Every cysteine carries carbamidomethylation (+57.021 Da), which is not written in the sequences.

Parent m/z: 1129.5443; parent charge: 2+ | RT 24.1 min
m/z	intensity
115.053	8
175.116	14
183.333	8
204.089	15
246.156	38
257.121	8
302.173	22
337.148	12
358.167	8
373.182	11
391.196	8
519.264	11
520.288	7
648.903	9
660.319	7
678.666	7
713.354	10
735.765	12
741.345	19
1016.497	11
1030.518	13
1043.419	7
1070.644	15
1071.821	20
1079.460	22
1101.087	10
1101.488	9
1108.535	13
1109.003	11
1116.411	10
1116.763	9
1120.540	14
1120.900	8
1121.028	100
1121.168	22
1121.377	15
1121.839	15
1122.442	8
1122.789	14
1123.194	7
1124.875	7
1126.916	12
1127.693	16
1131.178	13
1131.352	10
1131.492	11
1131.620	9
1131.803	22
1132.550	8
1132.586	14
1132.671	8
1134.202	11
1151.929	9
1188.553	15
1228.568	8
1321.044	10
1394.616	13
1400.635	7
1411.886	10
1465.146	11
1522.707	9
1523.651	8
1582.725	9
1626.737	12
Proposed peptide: QVYQISPFNEPTGVAVMEAR + a sodium ion in place of a proton (+21.982 Da) (site open)
Probability: 35%
Could also be: other - 65%
Precursor neutral mass: 2257.074 Da
Interpreted peaks:
175.12 y1
246.16 y2
1030.52 y10
1626.74 y15
391.20 b3
519.26 b4
1228.57 b10
1582.73 b14
358.17 y3-NH3
1522.71 y14-NH3
373.18 b3-H2O
1120.54 precursor-H2O 2+
1121.03 precursor-NH3 2+

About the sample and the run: Proteins were cut into peptides with trypsin. Precursor fragmentation: CID.